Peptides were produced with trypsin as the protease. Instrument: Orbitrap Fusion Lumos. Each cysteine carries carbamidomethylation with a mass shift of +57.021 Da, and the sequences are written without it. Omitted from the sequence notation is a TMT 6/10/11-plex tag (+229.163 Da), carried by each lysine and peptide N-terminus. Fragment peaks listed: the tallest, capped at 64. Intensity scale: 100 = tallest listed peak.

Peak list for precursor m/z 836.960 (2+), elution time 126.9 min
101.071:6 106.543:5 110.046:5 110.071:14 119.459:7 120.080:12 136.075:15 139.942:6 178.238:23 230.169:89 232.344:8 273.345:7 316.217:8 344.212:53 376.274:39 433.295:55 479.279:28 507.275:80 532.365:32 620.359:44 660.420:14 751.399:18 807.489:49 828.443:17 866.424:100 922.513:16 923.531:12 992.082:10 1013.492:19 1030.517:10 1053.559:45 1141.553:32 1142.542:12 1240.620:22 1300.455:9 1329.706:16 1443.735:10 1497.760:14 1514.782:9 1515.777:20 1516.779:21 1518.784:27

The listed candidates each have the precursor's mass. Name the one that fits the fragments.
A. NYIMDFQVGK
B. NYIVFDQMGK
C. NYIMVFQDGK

NYIMDFQVGK (A).

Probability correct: 0.99
Annotated peaks: imm. Q at 101.071, imm. F at 120.080, imm. Y at 136.075, intact tag at 230.169, a1 at 316.217, b1 at 344.212, y1 at 376.274, y2 at 433.295, a2 at 479.279, b2 at 507.275, y3 at 532.365, b3 at 620.359, y4 at 660.420, b4 at 751.399, y5 at 807.489, prec-NH3++ at 828.443, b5 at 866.424, y6 at 922.513, b6 at 1013.492, y7 at 1053.559, b7 at 1141.553, b8 at 1240.620, y9 at 1329.706